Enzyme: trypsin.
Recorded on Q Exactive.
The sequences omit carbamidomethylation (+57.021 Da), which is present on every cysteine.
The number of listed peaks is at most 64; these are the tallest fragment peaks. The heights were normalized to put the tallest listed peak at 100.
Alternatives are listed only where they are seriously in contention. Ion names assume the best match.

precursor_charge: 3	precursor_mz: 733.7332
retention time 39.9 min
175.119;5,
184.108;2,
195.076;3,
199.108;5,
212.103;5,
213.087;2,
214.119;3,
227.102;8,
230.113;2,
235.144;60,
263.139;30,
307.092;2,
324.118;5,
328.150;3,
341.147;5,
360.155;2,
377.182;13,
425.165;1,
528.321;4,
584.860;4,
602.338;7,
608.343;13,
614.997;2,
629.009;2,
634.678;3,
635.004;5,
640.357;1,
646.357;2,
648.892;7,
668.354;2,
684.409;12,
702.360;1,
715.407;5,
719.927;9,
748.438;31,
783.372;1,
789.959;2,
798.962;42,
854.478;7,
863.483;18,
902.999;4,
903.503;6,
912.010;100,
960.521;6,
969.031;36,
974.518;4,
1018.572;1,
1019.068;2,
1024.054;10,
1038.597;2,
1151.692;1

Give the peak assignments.
175.119: y1 +R, 715.407: y7, 528.321: y10^2 +ALR, 584.860: y11^2 +L, 648.892: y12^2 +Q, 684.409: y13^2 +A, 719.927: y14^2 +A, 748.438: y15^2 +G, 798.962: y16^2 +T, 863.483: y17^2 +E, 912.010: y18^2 +P, 608.343: y18^3, 969.031: y19^2 +N, 646.357: y19^3, 1018.572: y20^2 +V, 263.139: b2 +YV, 377.182: b3 +N, 854.478: y8-17, 1038.597: y10-17, 1151.692: y11-17, 789.959: y16-18^2, 902.999: y18-18^2, 903.503: y18-17^2, 360.155: b3-17, 960.521: b19-18^2, 235.144: a2, 184.108: internal NP-28, 199.108: internal PE-28, 212.103: internal NP, 214.119: internal VN, 227.102: internal PE, 230.113: internal TGA, 328.150: internal PET, 341.147: internal NPE, 1019.068: y20^2 isotope

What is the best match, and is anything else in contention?
YVNPETGAAQLALRPATLASR
Estimated probability: 0.99